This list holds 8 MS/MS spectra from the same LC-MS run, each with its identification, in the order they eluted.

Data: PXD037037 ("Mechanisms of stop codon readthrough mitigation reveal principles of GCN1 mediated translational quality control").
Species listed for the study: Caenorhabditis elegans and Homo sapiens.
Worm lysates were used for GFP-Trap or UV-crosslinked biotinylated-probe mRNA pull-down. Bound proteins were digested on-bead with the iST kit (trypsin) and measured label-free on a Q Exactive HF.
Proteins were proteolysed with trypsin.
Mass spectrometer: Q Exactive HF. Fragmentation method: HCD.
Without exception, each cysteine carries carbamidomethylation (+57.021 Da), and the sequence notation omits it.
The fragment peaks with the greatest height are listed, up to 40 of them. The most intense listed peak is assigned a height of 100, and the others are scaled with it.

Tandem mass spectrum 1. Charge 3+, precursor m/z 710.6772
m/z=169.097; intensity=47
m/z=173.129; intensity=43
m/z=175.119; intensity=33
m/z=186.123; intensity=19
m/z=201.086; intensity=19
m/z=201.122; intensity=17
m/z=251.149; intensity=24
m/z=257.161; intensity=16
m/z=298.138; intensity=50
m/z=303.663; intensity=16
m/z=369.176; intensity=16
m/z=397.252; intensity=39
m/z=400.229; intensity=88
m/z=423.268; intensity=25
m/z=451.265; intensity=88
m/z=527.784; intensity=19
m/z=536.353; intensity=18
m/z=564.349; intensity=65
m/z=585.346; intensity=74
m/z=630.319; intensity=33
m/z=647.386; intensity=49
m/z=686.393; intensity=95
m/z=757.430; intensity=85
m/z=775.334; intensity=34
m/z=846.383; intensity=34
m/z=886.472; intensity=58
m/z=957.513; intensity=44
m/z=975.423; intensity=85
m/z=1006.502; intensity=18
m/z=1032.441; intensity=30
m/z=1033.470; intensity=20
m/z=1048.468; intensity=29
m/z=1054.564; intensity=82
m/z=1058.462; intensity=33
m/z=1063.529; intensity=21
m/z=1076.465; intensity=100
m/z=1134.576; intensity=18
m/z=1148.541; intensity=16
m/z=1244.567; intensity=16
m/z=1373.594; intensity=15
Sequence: SLCREEAETPAEATGKPQR
P(correct): 99%
Modified residues: only the fixed ones | Molecular formula: C86H144N28O33S | Precursor error: -3.5 ppm | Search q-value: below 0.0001
What each peak is:
| m/z | ion |
|---|---|
| 169.097 | internal-PA |
| 173.129 | a2 |
| 175.119 | y1 |
| 186.123 | internal-GK |
| 201.086 | internal-EA |
| 201.122 | b2 |
| 298.138 | internal-PAE |
| 369.176 | internal-PAEA |
| 400.229 | y3 |
| 527.784 | y10^2 |
| 585.346 | y5 |
| 686.393 | y6 |
| 757.430 | y7 |
| 775.334 | b6 |
| 846.383 | b7 |
| 886.472 | y8 |
| 957.513 | y9 |
| 975.423 | b8 |
| 1048.468 | a9 |
| 1054.564 | y10 |
| 1058.462 | b9-18 |
| 1076.465 | b9 |
| 1244.567 | b11 |
| 1373.594 | b12 |

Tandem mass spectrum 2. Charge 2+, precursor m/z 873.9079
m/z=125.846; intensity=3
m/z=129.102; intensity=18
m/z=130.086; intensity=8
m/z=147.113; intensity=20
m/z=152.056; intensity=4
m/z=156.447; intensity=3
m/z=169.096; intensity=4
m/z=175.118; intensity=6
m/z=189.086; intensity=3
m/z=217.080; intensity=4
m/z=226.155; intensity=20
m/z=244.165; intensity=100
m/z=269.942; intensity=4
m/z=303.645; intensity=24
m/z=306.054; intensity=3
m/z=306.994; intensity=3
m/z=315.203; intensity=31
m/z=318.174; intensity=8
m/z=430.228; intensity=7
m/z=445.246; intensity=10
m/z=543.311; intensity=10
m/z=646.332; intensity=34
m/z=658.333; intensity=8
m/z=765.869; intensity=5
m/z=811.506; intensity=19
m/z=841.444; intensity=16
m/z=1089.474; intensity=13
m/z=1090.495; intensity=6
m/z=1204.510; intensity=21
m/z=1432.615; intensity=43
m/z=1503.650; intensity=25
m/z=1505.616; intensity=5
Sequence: SETRENGVTDDLDAPK
P(correct): 90%
Modified residues: none | Molecular formula: C70H115N21O31 | Precursor error: -3.2 ppm | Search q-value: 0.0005
What each peak is:
| m/z | ion |
|---|---|
| 129.102 | y1-18 |
| 130.086 | y1-17 |
| 147.113 | y1 |
| 169.096 | internal-AP |
| 189.086 | a2 |
| 217.080 | b2 |
| 226.155 | y2-18 |
| 244.165 | y2 |
| 315.203 | y3 |
| 430.228 | y4 |
| 543.311 | y5 |
| 658.333 | y6 |
| 765.869 | y14^2 |
| 1089.474 | b10 |
| 1204.510 | b11 |
| 1432.615 | b13 |
| 1503.650 | b14 |

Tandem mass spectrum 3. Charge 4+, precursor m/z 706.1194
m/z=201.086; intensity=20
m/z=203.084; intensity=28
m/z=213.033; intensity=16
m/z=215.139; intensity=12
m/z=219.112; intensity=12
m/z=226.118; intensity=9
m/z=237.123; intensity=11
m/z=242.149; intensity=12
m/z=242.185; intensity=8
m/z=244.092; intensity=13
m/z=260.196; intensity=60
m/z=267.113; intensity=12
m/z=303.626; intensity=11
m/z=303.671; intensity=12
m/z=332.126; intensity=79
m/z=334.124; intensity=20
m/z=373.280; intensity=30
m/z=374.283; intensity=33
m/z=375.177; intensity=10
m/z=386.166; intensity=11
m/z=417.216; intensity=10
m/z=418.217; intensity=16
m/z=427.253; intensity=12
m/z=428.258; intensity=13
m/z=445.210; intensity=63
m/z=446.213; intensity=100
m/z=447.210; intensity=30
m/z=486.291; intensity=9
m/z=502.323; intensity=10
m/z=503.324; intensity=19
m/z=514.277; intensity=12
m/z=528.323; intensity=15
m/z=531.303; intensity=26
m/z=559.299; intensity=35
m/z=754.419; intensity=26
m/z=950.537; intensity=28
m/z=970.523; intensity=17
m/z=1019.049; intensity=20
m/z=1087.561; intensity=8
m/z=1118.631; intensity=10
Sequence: AEGQLQASPPGAAEGHLEKPVPEPQRK
P(correct): 90%
Modified residues: none | Molecular formula: C122H197N37O40 | Precursor error: -1.2 ppm | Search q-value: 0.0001
What each peak is:
| m/z | ion |
|---|---|
| 201.086 | b2 |
| 386.166 | b4 |
| 427.253 | y7^2 |
| 528.323 | y4 |
| 531.303 | y9-17^2 |
| 754.419 | y6 |
| 950.537 | y8 |
| 970.523 | y18^2 |
| 1019.049 | y19^2 |

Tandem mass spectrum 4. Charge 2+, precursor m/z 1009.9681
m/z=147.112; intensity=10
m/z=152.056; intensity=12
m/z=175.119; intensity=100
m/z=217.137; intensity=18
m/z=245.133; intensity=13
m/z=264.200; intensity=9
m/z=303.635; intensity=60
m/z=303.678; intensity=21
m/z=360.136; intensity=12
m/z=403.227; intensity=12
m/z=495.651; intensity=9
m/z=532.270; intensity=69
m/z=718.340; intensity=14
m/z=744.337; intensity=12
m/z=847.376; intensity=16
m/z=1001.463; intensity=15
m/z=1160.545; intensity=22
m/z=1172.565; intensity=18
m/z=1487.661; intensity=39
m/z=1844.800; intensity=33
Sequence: MLAEREEALEEADELDR
P(correct): 90%
Modified residues: none | Molecular formula: C82H135N23O34S | Precursor error: -2.3 ppm | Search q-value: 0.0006
What each peak is:
| m/z | ion |
|---|---|
| 175.119 | y1 |
| 217.137 | a2 |
| 245.133 | b2 |
| 403.227 | y3 |
| 532.270 | y4 |
| 718.340 | y6 |
| 744.337 | b13^2 |
| 847.376 | y7 |
| 1001.463 | precursor-17^2 |
| 1160.545 | y10 |
| 1172.565 | b10 |
| 1487.661 | b13 |
| 1844.800 | b16 |

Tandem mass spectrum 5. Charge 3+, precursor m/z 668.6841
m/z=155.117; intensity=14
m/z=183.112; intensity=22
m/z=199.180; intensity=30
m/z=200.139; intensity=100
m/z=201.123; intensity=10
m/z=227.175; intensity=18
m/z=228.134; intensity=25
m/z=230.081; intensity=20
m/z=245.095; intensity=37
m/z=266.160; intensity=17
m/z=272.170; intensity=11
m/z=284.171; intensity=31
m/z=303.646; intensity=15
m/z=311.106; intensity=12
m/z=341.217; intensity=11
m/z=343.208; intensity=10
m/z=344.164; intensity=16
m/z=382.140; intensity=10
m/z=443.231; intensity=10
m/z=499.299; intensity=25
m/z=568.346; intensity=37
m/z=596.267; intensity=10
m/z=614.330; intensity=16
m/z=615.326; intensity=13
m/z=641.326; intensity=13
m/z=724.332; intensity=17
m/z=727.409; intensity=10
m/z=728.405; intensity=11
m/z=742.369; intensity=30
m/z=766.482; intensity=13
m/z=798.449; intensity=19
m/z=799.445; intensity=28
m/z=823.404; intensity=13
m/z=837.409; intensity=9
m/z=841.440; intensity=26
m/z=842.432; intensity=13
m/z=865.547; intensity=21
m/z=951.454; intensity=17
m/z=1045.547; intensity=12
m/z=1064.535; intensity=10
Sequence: NLLSEHEQLVVTLEDHK
P(correct): 99%
Modified residues: none | Molecular formula: C87H142N24O30 | Precursor error: -0.9 ppm | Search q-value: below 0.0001
What each peak is:
| m/z | ion |
|---|---|
| 200.139 | a2 |
| 228.134 | b2 |
| 266.160 | y2-18 |
| 284.171 | y2 |
| 341.217 | b3 |
| 641.326 | y5 |
| 742.369 | y6 |
| 823.404 | b7 |
| 841.440 | y7 |
| 951.454 | b8 |
| 1064.535 | b9 |
Probable second peptide in the scan: LLYM[Oxidation]AIDGVAPR (2+, m/z 667.86): b2 227.175, y2 272.170, y3 343.208, y5 499.299, y7 727.409, y8 798.449

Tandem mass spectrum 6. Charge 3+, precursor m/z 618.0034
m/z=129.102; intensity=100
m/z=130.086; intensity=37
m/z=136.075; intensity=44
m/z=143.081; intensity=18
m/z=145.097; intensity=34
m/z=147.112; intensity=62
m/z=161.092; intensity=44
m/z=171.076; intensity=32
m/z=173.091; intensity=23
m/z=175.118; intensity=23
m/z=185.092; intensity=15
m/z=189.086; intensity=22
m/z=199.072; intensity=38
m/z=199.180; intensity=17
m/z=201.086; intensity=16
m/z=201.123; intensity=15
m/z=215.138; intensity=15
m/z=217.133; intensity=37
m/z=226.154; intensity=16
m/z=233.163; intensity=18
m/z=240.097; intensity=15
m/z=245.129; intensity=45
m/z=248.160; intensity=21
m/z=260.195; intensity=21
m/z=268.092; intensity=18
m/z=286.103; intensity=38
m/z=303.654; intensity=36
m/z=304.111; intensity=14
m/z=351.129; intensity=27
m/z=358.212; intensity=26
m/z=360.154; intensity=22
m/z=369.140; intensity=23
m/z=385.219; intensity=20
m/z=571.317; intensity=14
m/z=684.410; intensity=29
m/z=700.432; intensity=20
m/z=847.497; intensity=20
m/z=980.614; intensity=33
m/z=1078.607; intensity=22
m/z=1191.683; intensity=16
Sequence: TSDPFILSGHILSVHTK
P(correct): 99%
Modified residues: none | Molecular formula: C84H134N22O25 | Precursor error: -0.4 ppm | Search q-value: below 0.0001
What each peak is:
| m/z | ion |
|---|---|
| 129.102 | y1-18 |
| 130.086 | y1-17 |
| 147.112 | y1 |
| 161.092 | a2 |
| 171.076 | b2-18 |
| 189.086 | b2 |
| 248.160 | y2 |
| 286.103 | b3-18 |
| 304.111 | b3 |
| 358.212 | internal-PFI |
| 360.154 | internal-DPF |
| 385.219 | y3 |
| 571.317 | y5 |
| 684.410 | y6 |
| 1078.607 | y10 |
| 1191.683 | y11 |

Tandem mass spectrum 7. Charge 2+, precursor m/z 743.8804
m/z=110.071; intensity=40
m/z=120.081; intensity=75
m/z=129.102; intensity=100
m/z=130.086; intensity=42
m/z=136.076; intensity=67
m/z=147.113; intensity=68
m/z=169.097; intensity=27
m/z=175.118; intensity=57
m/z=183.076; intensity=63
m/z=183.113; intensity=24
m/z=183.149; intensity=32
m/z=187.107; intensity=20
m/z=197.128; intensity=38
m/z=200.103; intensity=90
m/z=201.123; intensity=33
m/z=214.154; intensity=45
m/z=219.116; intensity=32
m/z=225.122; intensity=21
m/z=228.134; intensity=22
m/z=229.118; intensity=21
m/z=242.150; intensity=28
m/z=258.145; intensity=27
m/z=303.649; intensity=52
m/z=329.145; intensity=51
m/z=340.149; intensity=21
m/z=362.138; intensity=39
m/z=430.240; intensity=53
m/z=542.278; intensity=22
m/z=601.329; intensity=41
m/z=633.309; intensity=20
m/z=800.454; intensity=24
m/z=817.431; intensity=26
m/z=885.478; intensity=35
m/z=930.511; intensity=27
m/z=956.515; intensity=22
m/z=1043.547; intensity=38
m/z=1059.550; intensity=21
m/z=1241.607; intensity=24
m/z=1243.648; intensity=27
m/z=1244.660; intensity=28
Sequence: AQEVELALEEVEK
P(correct): 99%
Modified residues: none | Molecular formula: C64H107N15O25 | Precursor error: -6.7 ppm | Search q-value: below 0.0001
What each peak is:
| m/z | ion |
|---|---|
| 129.102 | y1-18 |
| 130.086 | y1-17 |
| 147.113 | y1 |
| 183.076 | b2-17 |
| 200.103 | b2 |
| 258.145 | y2-18 |
| 329.145 | b3 |
| 633.309 | y5 |
| 817.431 | y7 |
| 930.511 | y8 |
| 1059.550 | y9 |

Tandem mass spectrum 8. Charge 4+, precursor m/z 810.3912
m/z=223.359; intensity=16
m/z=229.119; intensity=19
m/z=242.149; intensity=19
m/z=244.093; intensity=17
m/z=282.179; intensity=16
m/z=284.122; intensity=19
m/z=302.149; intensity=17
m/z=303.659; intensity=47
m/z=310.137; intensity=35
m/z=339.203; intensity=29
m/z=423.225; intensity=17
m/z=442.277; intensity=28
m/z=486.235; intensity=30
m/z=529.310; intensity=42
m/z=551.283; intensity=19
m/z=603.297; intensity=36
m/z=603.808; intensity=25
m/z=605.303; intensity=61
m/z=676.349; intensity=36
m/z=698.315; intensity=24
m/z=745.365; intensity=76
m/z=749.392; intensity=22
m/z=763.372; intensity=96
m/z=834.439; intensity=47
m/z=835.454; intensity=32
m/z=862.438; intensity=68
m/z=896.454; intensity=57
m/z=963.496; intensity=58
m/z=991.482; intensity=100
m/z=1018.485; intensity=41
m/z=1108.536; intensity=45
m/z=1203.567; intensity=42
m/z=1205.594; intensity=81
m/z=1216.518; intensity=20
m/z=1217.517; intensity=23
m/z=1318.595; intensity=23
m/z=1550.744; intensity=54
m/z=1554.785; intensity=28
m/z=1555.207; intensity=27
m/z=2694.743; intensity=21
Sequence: RYLGDASVEPDPLQM[Oxidation]PTFPPDYGFPERK
P(correct): 90%
Modified residues: oxidation on M15 | Molecular formula: C147H216N36O45S | Precursor error: -2.6 ppm | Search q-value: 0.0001
What each peak is:
| m/z | ion |
|---|---|
| 229.119 | internal-VE |
| 242.149 | internal-LQ |
| 244.093 | internal-GDA |
| 302.149 | internal-GFP |
| 310.137 | internal-PDP |
| 339.203 | internal-PLQ |
| 423.225 | internal-PDPL |
| 486.235 | internal-PLQM[Oxidation] |
| 529.310 | y4 |
| 551.283 | internal-PDPLQ |
| 603.297 | y10^2 |
| 605.303 | b5 |
| 676.349 | b6 |
| 698.315 | internal-PDPLQM[Oxidation] |
| 745.365 | b7-18 |
| 763.372 | b7 |
| 834.439 | a8 |
| 862.438 | b8 |
| 896.454 | y7 |
| 991.482 | b9 |
| 1018.485 | y17^2 |
| 1108.536 | y9 |
| 1203.567 | b11 |
| 1205.594 | y10 |
| 1550.744 | y13 |